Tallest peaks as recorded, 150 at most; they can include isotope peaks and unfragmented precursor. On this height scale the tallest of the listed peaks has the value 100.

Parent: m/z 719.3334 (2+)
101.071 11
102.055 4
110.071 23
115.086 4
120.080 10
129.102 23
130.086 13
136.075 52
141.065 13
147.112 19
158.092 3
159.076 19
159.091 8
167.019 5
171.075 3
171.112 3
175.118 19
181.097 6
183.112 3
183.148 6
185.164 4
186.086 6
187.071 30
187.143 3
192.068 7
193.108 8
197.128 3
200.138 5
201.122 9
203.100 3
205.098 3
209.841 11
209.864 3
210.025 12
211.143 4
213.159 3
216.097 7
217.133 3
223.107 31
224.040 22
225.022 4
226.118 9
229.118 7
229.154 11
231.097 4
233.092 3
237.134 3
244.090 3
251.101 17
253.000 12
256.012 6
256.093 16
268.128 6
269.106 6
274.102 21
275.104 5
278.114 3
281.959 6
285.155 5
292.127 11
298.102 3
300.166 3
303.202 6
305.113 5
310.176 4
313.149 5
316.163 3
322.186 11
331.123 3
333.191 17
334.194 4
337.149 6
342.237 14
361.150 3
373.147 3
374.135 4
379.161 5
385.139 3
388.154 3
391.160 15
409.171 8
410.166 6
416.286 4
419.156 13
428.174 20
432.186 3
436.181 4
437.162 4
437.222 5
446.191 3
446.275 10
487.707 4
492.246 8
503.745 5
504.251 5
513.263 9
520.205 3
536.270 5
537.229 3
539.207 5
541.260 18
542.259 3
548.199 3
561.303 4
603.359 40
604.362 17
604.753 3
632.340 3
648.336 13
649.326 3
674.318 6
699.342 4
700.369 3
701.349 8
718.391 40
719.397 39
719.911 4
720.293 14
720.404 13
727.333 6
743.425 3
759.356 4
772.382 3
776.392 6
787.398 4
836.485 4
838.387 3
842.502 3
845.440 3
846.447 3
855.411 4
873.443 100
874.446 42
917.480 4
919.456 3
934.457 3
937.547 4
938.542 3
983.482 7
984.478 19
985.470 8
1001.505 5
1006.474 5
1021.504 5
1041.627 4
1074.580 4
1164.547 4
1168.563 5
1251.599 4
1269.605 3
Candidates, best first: {"GESYQPQSDIWK": "secure, 99%"}
Mods: none
Chemical formula: C64H92N16O22
Monoisotopic mass: 1436.6572 Da
Cleavages seen: 10 of 11
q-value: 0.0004
Fragment matches:
147.112  y(1)
333.191  y(2)
446.275  y(3)
561.303  y(4)
648.336  y(5)
776.392  y(6)
873.443  y(7)
437.222  y(7) 2+
1001.505  y(8)
1251.599  y(10)
187.071  b(2)
274.102  b(3)
437.162  b(4)
129.102  y(1)-H2O
130.086  y(1)-NH3
316.163  y(2)-NH3
759.356  y(6)-NH3
983.482  y(8)-H2O
984.478  y(8)-NH3
492.246  y(8)-H2O 2+
256.093  b(3)-H2O
419.156  b(4)-H2O
548.199  b(5)-NH3
159.076  a(2)
409.171  a(4)
313.149  int. PQS
331.123  int. QSD
361.150  int. SYQ-H2O
379.161  int. SYQ
428.174  int. PQSD
541.260  int. PQSDI
727.333  int. PQSDIW
101.071  Imm-Q
102.055  Imm-E
136.075  Imm-Y
159.091  Imm-W
275.104  b(3) isotope
334.194  y(2) isotope
542.259  int. PQSDI isotope
874.446  y(7) isotope

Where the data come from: The peptides come from proteins digested with trypsin. Spectra were acquired on Q Exactive HF.